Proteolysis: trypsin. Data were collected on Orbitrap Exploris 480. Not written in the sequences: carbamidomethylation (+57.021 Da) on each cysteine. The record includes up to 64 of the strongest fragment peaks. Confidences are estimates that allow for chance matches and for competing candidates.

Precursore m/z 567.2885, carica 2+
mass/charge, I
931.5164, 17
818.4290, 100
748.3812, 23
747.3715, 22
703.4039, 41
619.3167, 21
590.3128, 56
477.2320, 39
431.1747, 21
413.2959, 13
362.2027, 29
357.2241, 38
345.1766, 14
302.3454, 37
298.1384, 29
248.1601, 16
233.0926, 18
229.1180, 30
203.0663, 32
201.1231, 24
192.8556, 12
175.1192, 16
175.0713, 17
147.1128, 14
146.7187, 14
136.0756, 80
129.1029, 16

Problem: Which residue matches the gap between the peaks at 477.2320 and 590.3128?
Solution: The distance between the peaks is 113.0808, which fits the residue mass of leucine or isoleucine (L/I), 113.0841.

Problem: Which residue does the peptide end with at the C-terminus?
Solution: It is lysine (K).

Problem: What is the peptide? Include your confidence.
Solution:
1. DSIDIIDNTK: 0.99

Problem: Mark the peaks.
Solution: y1-H2O (129.1029) | y1 (147.1128) | a2 (175.0713) | internal-SI (201.1231) | b2 (203.0663) | internal-ID (229.1180) | y2 (248.1601) | b3-H2O (298.1384) | y3-NH3 (345.1766) | y3 (362.2027) | b4 (431.1747) | y4 (477.2320) | y5 (590.3128) | y6 (703.4039) | y7 (818.4290) | y8 (931.5164)